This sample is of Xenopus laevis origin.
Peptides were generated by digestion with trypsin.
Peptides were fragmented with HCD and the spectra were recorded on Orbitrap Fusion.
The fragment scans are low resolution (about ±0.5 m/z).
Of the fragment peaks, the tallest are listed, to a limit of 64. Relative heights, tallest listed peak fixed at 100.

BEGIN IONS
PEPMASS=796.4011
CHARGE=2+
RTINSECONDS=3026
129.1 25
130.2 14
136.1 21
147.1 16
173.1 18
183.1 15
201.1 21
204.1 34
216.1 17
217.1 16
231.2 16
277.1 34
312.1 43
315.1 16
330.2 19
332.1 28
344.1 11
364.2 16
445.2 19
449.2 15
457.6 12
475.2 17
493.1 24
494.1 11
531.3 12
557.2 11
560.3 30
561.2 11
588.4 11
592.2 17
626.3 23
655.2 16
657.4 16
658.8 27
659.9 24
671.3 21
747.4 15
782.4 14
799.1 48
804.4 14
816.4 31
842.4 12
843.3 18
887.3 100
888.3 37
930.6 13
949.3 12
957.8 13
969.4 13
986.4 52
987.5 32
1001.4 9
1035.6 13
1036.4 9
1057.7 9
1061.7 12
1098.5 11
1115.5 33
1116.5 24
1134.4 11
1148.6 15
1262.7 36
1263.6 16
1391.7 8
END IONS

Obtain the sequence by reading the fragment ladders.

Taking the precursor at m/z 796.4011 with its charge of 2+, we get a neutral mass of 1590.788 Da.

y series, C-terminal residue first, counted from water plus a proton (19.018):
y1 147.1: +128.1 = K/Q
y2 204.1: +57.0 = G
y3 332.1: +128.0 = K/Q
y4 445.2: +113.1 = L/I
y5 560.3: +115.1 = D
y7 816.4: +256.1 = maybe K/Q + K/Q
y8 887.3: +70.9 = A
y9 986.4: +99.1 = V
y10 1115.5: +129.1 = E
y11 1262.7: +147.2 = F
y12 1391.7: +129.0 = E
Subtract the last y ion from the whole peptide (MH+): 200.1 = possibly A + E, or C + P, or L/I + S, or T + V

b series (read from the N-terminus; start 1.007, a proton):
b2 201.1: +200.1 = possibly A + E, or C + P, or L/I + S, or T + V
b3 330.2: +129.1 = E

Combined: (200.1 Da)EFEVA(256.1 Da)DL(K/Q)G(K/Q). These steps give only the mass of each gap. Mass does not tell L from I, so L stands for either.

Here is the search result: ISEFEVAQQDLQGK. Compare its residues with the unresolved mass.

200.1 = IS (calculated 200.116)
256.1 = QQ (calculated 256.117)
Its calculated mass is 1590.789 Da, and the precursor gives 1590.788.

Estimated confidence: very strong
Fragment annotation:
129.1  y1-H2O
147.1  y1
173.1  a2
183.1  b2-H2O
201.1  b2
204.1  y2
312.1  b3-H2O
315.1  y3-NH3
330.2  b3
332.1  y3
445.2  y4
449.2  a4
560.3  y5
561.2  y5 M+1
671.3  y6-NH3
816.4  y7
887.3  y8
888.3  y8 M+1
986.4  y9
987.5  y9 M+1
1098.5  y10-NH3
1115.5  y10
1116.5  y10 M+1
1262.7  y11
1263.6  y11 M+1
1391.7  y12